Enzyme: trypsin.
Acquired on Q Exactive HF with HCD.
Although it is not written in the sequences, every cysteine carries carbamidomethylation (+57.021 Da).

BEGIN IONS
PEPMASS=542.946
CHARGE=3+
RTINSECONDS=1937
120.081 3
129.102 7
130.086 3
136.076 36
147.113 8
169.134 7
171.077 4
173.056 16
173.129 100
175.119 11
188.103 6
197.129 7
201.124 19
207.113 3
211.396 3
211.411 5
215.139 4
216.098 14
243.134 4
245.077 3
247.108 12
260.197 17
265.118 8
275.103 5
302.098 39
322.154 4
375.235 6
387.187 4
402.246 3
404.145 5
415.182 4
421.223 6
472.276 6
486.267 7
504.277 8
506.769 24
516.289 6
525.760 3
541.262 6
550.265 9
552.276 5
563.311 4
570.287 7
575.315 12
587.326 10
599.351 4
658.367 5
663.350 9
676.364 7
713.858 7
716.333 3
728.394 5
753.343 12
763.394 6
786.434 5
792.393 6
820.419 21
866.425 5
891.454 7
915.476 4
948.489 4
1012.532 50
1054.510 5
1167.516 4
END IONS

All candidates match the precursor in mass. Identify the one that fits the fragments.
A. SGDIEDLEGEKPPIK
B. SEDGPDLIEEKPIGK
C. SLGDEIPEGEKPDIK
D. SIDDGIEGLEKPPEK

The answer is SLGDEIPEGEKPDIK, option C. In terms of matched b and y ions, the counts are 3 for A, 1 for B, 10 for C and 3 for D.

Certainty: confident, 99%
Peak assignments:
- y1-H2O, 129.102
- y1-NH3, 130.086
- y1, 147.113
- a2, 173.129
- b2, 201.124
- y2, 260.197
- int GDE, 302.098
- int LGDE, 415.182
- y4, 472.276
- y9++, 506.769
- int PEGEK, 541.262
- y10++, 563.311
- y13++, 713.858
- y7, 786.434
- y8, 915.476
- y9, 1012.532
Probable co-eluting peptide: NTASPVYAGSTAESLR, 3+, precursor 541.94. Ions: y1 175.119, b2 216.098, y3 375.235, y4 504.277, b6 570.287, y5 575.315, y6 676.364, y7 763.394, y8 820.419, y9 891.454, y10 1054.510